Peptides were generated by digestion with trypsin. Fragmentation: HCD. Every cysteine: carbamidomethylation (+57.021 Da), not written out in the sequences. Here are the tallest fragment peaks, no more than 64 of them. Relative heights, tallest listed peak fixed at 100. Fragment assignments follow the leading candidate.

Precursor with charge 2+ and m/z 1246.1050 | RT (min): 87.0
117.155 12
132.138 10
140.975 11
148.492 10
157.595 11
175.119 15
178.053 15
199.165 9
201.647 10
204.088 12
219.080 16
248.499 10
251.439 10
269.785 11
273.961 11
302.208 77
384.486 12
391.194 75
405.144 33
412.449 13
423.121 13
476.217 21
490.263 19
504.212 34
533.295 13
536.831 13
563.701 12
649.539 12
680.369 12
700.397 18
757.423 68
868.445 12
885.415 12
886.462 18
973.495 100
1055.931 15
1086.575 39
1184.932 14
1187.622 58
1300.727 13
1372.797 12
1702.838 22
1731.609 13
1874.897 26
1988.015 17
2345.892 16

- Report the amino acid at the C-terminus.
  R = arginine.

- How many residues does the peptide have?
  It contains 25 residues.

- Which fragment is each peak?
  175.119 y1
391.194 y3
490.263 y4
700.397 y6
757.423 y7
886.462 y8
973.495 y9
1086.575 y10
1187.622 y11
1300.727 y12
1702.838 y17
1874.897 y19
1988.015 y20
219.080 b2
405.144 b4
504.212 b5
868.445 y8-H2O
476.217 a5

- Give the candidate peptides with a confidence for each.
  SMADVLGDGGNSSLTISEGPIVSER (prob. 99%)

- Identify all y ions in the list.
  y1, y3, y4, y6, y7, y8, y9, y10, y11, y12, y17, y19 and y20.

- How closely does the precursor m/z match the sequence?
  We calculate m/z 1246.1027, so the error is +1.9 ppm.

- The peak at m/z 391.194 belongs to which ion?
  The signal at m/z 391.194 corresponds to y3, namely the last 3 residues (SER), charge 1+.

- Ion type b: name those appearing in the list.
  b2, b4 and b5.